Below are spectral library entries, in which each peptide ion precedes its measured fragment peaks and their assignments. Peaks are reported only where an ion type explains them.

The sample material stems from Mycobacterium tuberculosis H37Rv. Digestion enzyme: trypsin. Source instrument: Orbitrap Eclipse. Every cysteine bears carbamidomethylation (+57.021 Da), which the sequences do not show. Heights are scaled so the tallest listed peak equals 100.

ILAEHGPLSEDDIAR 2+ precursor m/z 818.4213
110.071	31	immonium H
175.119	33	y1
199.181	27	a2
227.175	22	b2
267.108	17	EH internal
359.242	40	y3
474.268	24	y4
508.247	12	y9^2
546.298	15	b5-H2O
605.300	28	y11^2
718.331	17	y6
809.915	18	parent-NH3^2
1015.504	68	y9
1072.527	100	y10
1209.580	19	y11
Match probability: 0.99

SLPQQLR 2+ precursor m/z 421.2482
112.087	3	immonium R-NH3
158.092	7	y1-NH3
173.129	100	a2
175.119	25	y1
201.124	15	b2
271.178	4	y2-NH3
288.203	5	y2
312.680	4	y5-NH3^2
321.192	18	y5^2
416.264	11	y3
527.299	7	y4-NH3
544.324	19	y4
624.350	9	y5-NH3
641.378	39	y5
Match probability: 0.99

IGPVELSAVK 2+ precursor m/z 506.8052
127.086	10	GP-CO internal
129.102	9	y1-H2O
130.086	6	y1-NH3
143.118	7	a2
147.113	10	y1
155.081	10	GP internal
169.133	29	PV-CO internal
171.113	8	b2
197.128	12	PV internal
246.182	5	y2
254.151	5	GPV internal
326.171	9	PVE internal
383.193	8	GPVE internal
404.251	15	y4
421.754	100	y8^2
450.265	16	y9^2
517.336	21	y5
597.323	6	PVELSA internal
628.369	5	y6-H2O
646.378	77	y6
696.390	4	b7
745.447	52	y7
842.500	24	y8
899.520	67	y9
Match probability: 0.99